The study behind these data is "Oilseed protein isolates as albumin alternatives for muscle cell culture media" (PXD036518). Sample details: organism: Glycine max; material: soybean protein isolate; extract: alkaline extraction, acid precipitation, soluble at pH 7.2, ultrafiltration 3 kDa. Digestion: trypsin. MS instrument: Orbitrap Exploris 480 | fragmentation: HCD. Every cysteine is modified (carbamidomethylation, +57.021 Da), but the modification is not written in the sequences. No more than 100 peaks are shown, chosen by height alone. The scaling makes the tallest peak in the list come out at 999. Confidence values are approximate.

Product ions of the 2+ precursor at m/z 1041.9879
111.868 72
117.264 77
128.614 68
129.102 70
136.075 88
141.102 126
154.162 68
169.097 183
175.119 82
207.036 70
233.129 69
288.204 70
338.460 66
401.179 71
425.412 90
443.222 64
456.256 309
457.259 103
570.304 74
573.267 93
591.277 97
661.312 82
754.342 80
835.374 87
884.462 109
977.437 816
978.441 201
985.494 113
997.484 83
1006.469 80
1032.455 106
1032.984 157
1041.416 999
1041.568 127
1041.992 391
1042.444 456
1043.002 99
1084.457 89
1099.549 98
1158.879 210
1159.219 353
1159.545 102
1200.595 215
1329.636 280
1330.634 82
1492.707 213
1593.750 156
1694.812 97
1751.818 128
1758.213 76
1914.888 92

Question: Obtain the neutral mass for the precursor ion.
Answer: Computed: 2081.961 Da. Method: (m/z − 1.00728) × 2.

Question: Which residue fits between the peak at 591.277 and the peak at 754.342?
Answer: The gap is 163.065, which matches tyrosine (Y), residue mass 163.063.

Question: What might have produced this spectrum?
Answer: APYGTTYETNTSINNPPSR
P(correct): 99%

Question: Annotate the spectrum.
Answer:
175.119 y1 +R
456.256 y4 +PPS
570.304 y5 +N
884.462 y8 +SIN
985.494 y9 +T
1099.549 y10 +N
1200.595 y11 +T
1329.636 y12 +E
1492.707 y13 +Y
1593.750 y14 +T
1694.812 y15 +T
1751.818 y16 +G
1914.888 y17 +Y
1006.469 y18 2+ +P
169.097 b2 +AP
591.277 b6
754.342 b7 +Y
573.267 b6-H2O
141.102 a2
1032.984 precursor-H2O 2+
1041.992 precursor 2+
136.075 imm Y
457.259 y4 isotope
1330.634 y12 isotope

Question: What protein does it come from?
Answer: Oleosin (LOC100301903, I1JUP4, Glycine max), residues 20 to 38.

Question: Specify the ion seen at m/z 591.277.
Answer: What appears at m/z 591.277 is b6, namely the first 6 residues (APYGTT), charge 1+.

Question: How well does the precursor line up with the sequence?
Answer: Calculation gives m/z 1041.9900, hence an error of -2.0 ppm.